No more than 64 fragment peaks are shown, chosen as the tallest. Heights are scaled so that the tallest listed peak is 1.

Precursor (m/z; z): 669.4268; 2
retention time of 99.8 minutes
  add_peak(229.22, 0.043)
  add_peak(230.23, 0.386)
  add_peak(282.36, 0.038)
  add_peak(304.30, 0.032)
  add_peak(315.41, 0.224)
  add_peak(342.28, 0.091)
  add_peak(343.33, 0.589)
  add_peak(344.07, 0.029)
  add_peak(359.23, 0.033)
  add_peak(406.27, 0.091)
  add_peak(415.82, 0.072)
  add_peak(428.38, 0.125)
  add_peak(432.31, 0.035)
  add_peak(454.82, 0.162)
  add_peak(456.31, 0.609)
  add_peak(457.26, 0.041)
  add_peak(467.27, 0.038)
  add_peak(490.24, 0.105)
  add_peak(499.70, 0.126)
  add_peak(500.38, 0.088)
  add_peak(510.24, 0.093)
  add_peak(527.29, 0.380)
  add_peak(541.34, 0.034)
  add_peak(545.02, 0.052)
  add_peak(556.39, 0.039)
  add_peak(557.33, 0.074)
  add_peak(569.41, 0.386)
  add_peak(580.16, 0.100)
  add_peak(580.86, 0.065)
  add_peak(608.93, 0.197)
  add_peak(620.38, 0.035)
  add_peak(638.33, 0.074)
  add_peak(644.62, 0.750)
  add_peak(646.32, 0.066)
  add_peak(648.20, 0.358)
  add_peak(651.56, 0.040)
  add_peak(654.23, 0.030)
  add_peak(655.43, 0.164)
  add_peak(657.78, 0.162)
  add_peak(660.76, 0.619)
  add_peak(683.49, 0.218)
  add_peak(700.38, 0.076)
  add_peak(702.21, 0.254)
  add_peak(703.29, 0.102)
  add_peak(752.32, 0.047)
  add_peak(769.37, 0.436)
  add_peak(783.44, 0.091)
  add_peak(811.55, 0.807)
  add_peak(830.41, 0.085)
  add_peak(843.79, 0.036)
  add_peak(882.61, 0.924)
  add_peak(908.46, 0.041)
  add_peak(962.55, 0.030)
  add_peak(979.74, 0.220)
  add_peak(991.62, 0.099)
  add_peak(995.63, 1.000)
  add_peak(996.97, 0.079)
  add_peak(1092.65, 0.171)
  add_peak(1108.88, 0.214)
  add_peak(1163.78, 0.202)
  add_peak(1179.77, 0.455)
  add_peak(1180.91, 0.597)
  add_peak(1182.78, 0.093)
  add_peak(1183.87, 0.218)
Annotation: 359.23 (y3 +LAR), 527.29 (y5 +PA), 655.43 (y6 +Q), 769.37 (y7 +N), 882.61 (y8 +L), 995.63 (y9 +I), 343.33 (b1 +[+229.1629]-L), 456.31 (b2 +I), 569.41 (b3 +L), 683.49 (b4 +N), 811.55 (b5 +Q), 908.46 (b6 +P), 979.74 (b7 +A), 1092.65 (b8 +L), 1163.78 (b9 +A), 229.22 (y2-NH3), 342.28 (y3-NH3), 510.24 (y5-NH3), 638.33 (y6-NH3), 962.55 (b7-NH3), 315.41 (a1), 428.38 (a2), 541.34 (a3), 660.76 (prec-H2O++), 457.26 (b2 13C)
Top hit: [+229.1629]-LILNQPALAR
Certainty: 99%
Mods: a TMT 6/10/11-plex tag on the N-terminus
Molecular formula: C58[13C]4H109N16[15N]O15
Monoisotopic mass: 1336.8394 Da
Mass error: -0.2 ppm
Matched intensity: 57%
Bonds covered: 9 of 9
Taxon: Paratrimastix pyriformis
Observed mass: 1336.839 Da

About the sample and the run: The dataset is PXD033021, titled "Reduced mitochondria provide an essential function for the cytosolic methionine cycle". Material from Paratrimastix pyriformis was analysed. The peptides come from proteins digested with trypsin. How were the spectra acquired? On Orbitrap Fusion, using CID. The fragment scans are low resolution (about ±0.5 m/z).